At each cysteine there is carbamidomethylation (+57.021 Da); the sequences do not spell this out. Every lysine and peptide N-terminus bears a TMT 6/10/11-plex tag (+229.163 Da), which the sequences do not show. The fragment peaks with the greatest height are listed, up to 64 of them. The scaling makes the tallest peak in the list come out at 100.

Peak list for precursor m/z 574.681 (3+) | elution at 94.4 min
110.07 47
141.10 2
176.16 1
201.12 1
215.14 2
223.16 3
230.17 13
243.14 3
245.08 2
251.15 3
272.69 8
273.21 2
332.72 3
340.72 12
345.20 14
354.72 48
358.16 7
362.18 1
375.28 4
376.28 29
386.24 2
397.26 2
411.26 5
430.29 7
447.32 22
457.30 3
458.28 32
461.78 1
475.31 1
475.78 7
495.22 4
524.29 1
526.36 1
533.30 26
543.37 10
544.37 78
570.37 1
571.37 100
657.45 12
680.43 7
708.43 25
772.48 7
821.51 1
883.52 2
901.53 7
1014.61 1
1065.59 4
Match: DLLHIEDLPAK
Match confidence: near certain
Bond coverage: 10 of 10 | Species: Desulfitobacterium hafniense | Precursor neutral mass: 1721.021 Da | Order not shown by the fragments: none
Ion assignments: 110.07 imm(H); 215.14 internal-IE-CO; 223.16 internal-LH-CO; 230.17 whole tag; 243.14 internal-IE; 245.08 internal-ED; 251.15 internal-LH; 272.69 y3²⁺; 345.20 b1; 354.72 b4²⁺; 358.16 internal-IED; 376.28 y1; 411.26 b5²⁺; 430.29 a2; 447.32 y2; 458.28 b2; 475.78 b6²⁺; 495.22 internal-HIED; 524.29 b7-H2O²⁺; 526.36 y3-H2O; 533.30 b7²⁺; 543.37 a3; 544.37 y3; 571.37 b3; 657.45 y4; 680.43 a4; 708.43 b4; 772.48 y5; 821.51 b5; 883.52 y6-H2O; 901.53 y6; 1014.61 y7; 1065.59 b7

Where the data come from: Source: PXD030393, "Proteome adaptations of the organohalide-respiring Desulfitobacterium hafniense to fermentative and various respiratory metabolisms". The sample was sourced from Desulfitobacterium hafniense DCB-2. Experimental condition: strain: DCB-2; material: cells; extract: OFF-Gel peptide fraction; fraction: 02. Proteins were proteolysed with trypsin. Data were collected with HCD fragmentation on Orbitrap Fusion Lumos.